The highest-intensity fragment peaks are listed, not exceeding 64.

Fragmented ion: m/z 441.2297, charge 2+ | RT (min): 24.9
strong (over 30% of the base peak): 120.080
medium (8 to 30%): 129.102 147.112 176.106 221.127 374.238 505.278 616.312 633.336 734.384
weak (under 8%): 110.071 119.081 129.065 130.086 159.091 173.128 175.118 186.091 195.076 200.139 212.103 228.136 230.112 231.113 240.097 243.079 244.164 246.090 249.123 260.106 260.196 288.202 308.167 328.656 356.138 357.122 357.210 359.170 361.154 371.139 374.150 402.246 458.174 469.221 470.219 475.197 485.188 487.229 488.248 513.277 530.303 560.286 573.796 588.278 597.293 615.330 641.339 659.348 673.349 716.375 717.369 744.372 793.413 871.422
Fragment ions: 147.11 y1 +K | 260.20 y2 +I | 374.24 y3 +N | 505.28 y4 +M | 633.34 y5 +Q | 734.38 y6 +T | 249.12 b2 +FT | 129.10 y1-H2O | 130.09 y1-NH3 | 357.21 y3-NH3 | 488.25 y4-NH3 | 616.31 y5-NH3 | 716.38 y6-H2O | 231.11 b2-H2O | 359.17 b3-H2O | 221.13 a2 | 200.14 int. NI-CO | 212.10 int. TQ-H2O | 228.14 int. NI | 230.11 int. TQ | 246.09 int. MN | 260.11 int. QM | 361.15 int. TQM | 374.15 int. QMN | 475.20 int. TQMN | 487.23 int. QMNI | 120.08 immonium F
Peptide call: FTQMNIK (prob. 99%)
Mods: none; Theoretical neutral mass: 880.4477 Da; Matched intensity: 73%; Measured neutral mass: 880.445 Da

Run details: Digestion of the proteins employed trypsin. These are HCD spectra acquired on Orbitrap Exploris 480.